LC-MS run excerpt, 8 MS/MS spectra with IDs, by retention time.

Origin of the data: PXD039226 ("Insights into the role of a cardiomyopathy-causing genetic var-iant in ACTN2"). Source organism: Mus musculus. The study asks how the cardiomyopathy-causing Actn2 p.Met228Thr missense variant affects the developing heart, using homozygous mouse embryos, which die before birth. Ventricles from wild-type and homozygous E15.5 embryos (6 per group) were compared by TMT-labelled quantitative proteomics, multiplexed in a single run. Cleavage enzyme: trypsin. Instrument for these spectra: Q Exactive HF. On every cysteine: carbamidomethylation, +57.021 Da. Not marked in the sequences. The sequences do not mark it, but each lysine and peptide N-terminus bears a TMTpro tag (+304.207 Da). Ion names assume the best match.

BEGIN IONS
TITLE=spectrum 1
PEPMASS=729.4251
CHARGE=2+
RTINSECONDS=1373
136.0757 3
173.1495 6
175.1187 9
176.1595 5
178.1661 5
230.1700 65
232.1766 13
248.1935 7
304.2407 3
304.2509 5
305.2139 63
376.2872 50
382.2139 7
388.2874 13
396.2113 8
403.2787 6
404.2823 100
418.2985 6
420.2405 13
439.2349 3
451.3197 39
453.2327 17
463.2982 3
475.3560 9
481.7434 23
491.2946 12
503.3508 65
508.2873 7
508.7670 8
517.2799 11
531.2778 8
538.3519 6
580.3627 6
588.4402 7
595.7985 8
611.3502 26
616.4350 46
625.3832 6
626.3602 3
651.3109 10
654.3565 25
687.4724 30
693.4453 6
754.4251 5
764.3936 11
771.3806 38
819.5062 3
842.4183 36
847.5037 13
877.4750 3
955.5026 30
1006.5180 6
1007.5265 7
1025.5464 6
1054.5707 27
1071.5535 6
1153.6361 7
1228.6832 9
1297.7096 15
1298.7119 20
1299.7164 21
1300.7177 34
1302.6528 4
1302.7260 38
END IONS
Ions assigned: y1 +K = 451.32; y2 +C = 611.35; y3 +C = 771.38; y4 +A = 842.42; y5 +L = 955.50; y6 +V = 1054.57; b1 +V = 404.28; b2 +V = 503.35; b3 +L = 616.44; b4 +A = 687.47; b5 +C = 847.50; b6 +C = 1007.53; a1 = 376.29; a2 = 475.36; a3 = 588.44; a5 = 819.51; cleaved tag = 305.21
Ranked matches:
* VVLACCK, high, 99%

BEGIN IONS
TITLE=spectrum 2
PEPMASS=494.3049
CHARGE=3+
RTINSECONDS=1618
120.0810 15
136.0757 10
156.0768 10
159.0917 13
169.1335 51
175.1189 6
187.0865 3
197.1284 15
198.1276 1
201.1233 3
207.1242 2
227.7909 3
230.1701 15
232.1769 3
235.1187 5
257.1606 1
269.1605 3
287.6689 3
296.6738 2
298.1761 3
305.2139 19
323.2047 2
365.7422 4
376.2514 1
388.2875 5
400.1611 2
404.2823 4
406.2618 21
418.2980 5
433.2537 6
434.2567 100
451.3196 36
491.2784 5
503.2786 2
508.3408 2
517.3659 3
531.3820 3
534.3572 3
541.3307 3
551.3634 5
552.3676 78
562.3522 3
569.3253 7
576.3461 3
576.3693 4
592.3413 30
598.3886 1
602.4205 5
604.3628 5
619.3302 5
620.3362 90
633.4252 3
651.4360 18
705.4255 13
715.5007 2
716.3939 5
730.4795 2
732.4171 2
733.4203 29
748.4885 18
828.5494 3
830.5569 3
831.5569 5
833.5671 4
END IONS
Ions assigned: y1 +K = 451.32; y2 +T = 552.37; y3 +V = 651.44; y4 +P = 748.49; b1 +E = 434.26; b2 +W = 620.34; b3 +I = 733.42; y2-H2O = 534.36; y3-H2O = 633.43; y4-H2O = 730.48; y4-H2O^2 = 365.74; a1 = 406.26; a2 = 592.34; a3 = 705.43; int(PV-CO) = 169.13; int(PV) = 197.13; int(VT) = 201.12; int(PVT) = 298.18; imm(W) = 159.09; cleaved tag = 305.21
Ranked matches:
* EWIPVTK, high, 99%

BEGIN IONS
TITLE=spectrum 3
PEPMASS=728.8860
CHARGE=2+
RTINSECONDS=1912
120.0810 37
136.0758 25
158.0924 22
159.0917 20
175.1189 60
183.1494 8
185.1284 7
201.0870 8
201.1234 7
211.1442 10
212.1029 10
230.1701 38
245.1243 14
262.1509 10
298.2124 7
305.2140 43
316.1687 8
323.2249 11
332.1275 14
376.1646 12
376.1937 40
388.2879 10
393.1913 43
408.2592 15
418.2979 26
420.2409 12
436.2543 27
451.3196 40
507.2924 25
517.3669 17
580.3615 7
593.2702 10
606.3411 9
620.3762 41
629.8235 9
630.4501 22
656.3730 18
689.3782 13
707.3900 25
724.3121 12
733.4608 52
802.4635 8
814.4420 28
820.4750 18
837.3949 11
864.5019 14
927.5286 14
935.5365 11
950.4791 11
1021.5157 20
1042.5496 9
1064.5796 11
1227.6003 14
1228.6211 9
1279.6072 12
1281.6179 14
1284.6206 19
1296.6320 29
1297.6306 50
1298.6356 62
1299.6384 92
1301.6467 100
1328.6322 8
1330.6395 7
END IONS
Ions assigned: y1 +R = 175.12; y2 +S = 262.15; y3 +M = 393.19; y5 +AE = 593.27; y6 +M = 724.31; y7 +L = 837.39; y8 +L = 950.48; y9 +A = 1021.52; b1 +M = 436.25; b2 +A = 507.29; b3 +L = 620.38; b4 +L = 733.46; b5 +M = 864.50; b6 +A = 935.54; b7 +E = 1064.58; y1-NH3 = 158.09; y2-NH3 = 245.12; y3-NH3 = 376.16; a1 = 408.26; int(ALL) = 298.21; int(LMA) = 316.17; int(MAE) = 332.13; cleaved tag = 305.21
Ranked matches:
* MALLMAEMSR, high, 99%

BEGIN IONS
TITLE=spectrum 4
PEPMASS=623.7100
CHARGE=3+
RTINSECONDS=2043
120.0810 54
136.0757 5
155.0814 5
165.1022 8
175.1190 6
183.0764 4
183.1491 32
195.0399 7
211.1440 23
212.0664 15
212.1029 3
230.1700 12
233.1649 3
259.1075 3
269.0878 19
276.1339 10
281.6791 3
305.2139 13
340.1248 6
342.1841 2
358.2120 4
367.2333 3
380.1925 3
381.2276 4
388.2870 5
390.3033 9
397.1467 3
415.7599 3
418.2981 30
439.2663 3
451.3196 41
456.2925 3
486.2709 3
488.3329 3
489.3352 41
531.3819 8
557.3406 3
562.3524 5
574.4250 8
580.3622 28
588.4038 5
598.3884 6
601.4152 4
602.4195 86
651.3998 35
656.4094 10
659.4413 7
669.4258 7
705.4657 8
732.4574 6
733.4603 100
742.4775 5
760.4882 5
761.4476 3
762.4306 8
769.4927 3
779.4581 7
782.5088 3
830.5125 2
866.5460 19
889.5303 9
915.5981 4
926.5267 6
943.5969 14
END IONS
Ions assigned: y1 +K = 451.32; y2 +E = 580.36; y3 +A = 651.40; y4 +Q = 779.46; y5 +F = 926.53; b1 +I = 418.30; b2 +A = 489.34; b3 +L = 602.42; b4 +M = 733.46; b5 +P = 830.51; b6 +L = 943.60; y2-H2O = 562.35; y2-H2O^2 = 281.68; y4-H2O = 761.45; y4-NH3 = 762.43; y4-H2O^2 = 381.23; a1 = 390.30; a3 = 574.43; a4 = 705.47; a6 = 915.60; int(PL-CO) = 183.15; int(PL) = 211.14; int(FQ) = 276.13; int(LMP) = 342.18; int(PLF) = 358.21; int(PLFQ) = 486.27; imm(F) = 120.08; cleaved tag = 305.21
Ranked matches:
* IALMPLFQAEK, high, 99%

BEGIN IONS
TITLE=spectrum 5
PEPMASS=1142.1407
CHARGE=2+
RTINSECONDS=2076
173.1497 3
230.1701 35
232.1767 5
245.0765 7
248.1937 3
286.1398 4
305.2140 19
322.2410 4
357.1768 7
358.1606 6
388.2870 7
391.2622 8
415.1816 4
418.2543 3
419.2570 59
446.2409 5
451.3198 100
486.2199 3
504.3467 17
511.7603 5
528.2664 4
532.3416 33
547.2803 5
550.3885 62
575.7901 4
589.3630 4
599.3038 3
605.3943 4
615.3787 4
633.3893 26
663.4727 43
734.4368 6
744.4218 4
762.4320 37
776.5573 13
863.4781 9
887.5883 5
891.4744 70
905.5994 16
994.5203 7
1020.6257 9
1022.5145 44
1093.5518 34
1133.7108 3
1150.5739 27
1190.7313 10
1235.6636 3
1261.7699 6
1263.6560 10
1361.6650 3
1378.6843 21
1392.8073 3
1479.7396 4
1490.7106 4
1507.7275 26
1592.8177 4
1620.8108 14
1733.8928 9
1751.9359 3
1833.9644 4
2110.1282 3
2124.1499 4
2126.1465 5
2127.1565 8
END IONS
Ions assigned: y1 +K = 451.32; y2 +V = 550.39; y3 +I = 663.47; y4 +I = 776.56; y5 +E = 905.60; y6 +D = 1020.63; y7 +L = 1133.71; y8 +G = 1190.73; y9 +A = 1261.77; y10 +M = 1392.81; y13 +TEE = 1751.94; b1 +N = 419.26; b2 +L = 532.34; b3 +T = 633.39; b4 +E = 762.43; b5 +E = 891.47; b6 +M = 1022.51; b7 +A = 1093.55; b8 +G = 1150.57; b9 +L = 1263.66; b10 +D = 1378.68; b11 +E = 1507.73; b12 +I = 1620.81; b13 +I = 1733.89; y5-H2O = 887.59; b3-H2O = 615.38; b4-H2O = 744.42; b10-NH3 = 1361.67; b11-NH3 = 1490.71; a1 = 391.26; a2 = 504.35; a3 = 605.39; a4 = 734.44; a5 = 863.48; a6 = 994.52; a9 = 1235.66; a11 = 1479.74; a12 = 1592.82; int(DE) = 245.08; int(GLD) = 286.14; int(AGLD) = 357.18; int(LDE) = 358.16; int(GLDE) = 415.18; cleaved tag = 305.21
Ranked matches:
* NLTEEMAGLDEIIVK, high, 99%

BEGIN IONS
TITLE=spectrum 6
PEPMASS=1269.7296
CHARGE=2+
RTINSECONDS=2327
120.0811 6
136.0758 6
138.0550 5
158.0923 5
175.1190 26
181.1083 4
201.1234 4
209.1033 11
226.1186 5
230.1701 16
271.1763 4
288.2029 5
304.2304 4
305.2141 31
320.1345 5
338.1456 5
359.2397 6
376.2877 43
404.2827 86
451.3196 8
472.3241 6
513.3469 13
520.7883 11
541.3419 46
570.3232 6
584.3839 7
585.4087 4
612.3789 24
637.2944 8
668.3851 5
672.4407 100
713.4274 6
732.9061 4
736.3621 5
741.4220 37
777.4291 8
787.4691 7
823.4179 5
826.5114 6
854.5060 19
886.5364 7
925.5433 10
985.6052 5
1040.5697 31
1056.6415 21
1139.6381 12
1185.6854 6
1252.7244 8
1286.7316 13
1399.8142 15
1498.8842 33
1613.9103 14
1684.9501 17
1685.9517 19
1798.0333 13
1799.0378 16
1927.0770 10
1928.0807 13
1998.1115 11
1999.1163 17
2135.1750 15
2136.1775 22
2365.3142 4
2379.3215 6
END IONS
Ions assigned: y1 +R = 175.12; y2 +I = 288.20; y3 +A = 359.24; y4 +L = 472.32; y5 +I = 585.41; y6 +S = 672.44; y7 +D = 787.47; y8 +V = 886.54; y9 +V = 985.61; y10 +A = 1056.64; y11 +E = 1185.69; y12 +T = 1286.73; y13 +L = 1399.81; y14 +V = 1498.88; y15 +D = 1613.91; y16 +A = 1684.95; y17 +L = 1798.03; y18 +E = 1927.08; y19 +A = 1998.11; y20 +H = 2135.18; b1 +V = 404.28; b2 +H = 541.34; b3 +A = 612.38; b4 +E = 741.42; b5 +L = 854.51; b6 +A = 925.54; b7 +D = 1040.57; b8 +V = 1139.64; b9 +L = 1252.72; b12^2 +TEA = 777.43; y1-NH3 = 158.09; y2-NH3 = 271.18; b10-H2O^2 = 668.39; b11-H2O^2 = 732.91; a1 = 376.29; a2 = 513.35; a3 = 584.38; a4 = 713.43; a5 = 826.51; int(HA-CO) = 181.11; int(SI) = 201.12; int(HA) = 209.10; int(HAE-H2O) = 320.13; int(HAE) = 338.15; cleaved tag = 305.21; y16 iso1 = 1685.95; y17 iso1 = 1799.04; y18 iso1 = 1928.08; y19 iso1 = 1999.12; y20 iso1 = 2136.18
Ranked matches:
* VHAELADVLTEAVVDSILAIR, high, 99%

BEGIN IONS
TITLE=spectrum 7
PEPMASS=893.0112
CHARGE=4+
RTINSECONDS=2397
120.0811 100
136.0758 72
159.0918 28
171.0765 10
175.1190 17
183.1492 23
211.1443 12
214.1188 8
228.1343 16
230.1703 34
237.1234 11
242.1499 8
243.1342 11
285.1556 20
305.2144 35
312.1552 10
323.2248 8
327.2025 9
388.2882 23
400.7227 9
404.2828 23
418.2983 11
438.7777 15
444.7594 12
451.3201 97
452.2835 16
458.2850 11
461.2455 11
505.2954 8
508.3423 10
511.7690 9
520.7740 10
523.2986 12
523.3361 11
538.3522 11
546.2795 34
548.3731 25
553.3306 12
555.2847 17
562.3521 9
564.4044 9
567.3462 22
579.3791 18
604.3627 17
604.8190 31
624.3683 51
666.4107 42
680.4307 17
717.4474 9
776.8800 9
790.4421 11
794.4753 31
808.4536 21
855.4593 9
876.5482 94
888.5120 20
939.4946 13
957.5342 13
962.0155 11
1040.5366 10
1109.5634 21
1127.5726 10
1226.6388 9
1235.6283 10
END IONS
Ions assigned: y1 +K = 451.32; y2 +Q = 579.38; y3 +S = 666.41; y5 +PL = 876.55; y5^2 = 438.78; b1 +F = 452.28; b2 +T = 553.33; b3 +A = 624.37; b5 +PS = 808.45; b6 +M = 939.49; b7 +T = 1040.54; b8 +S = 1127.57; b9 +V = 1226.64; y2-NH3 = 562.35; b5-H2O = 790.44; b8-H2O = 1109.56; precursor-H2O^4 = 888.51; int(IP-CO) = 183.15; int(IP) = 211.14; int(NV) = 214.12; int(LN) = 228.13; int(QL) = 242.15; int(LE) = 243.13; int(ING) = 285.16; int(LNV) = 327.20; imm(F) = 120.08; cleaved tag = 305.21
Ranked matches:
* FTAPSMTSVLEQLNVINGILFIPLSQK, fairly high, 90%

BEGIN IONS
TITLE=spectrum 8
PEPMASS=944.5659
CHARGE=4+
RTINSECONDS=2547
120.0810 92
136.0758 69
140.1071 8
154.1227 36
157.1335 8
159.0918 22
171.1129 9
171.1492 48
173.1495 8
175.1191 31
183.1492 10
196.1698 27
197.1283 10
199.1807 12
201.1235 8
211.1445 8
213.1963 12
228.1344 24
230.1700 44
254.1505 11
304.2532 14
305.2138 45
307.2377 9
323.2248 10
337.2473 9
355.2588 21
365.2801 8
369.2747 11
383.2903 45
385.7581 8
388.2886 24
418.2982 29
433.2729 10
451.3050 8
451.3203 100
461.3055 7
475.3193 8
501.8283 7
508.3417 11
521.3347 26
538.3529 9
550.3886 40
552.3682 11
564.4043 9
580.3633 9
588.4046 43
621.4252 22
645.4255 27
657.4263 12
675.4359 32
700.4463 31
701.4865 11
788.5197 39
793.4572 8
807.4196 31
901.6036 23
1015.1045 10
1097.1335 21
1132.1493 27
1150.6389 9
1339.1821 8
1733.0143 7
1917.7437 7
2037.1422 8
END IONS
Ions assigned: y2 +KV = 550.39; y15^2 = 1015.10; y17^2 +AY = 1132.15; b1 +L = 418.30; b3 +AV = 588.40; b4 +S = 675.44; b5 +I = 788.52; b6 +L = 901.60; b4-H2O = 657.43; imm(F) = 120.08; imm(Y) = 136.08; cleaved tag = 305.21
Ranked matches:
* LAVSILTGINLLAYVSDLVYSTRLVFVKV, fairly high, 90%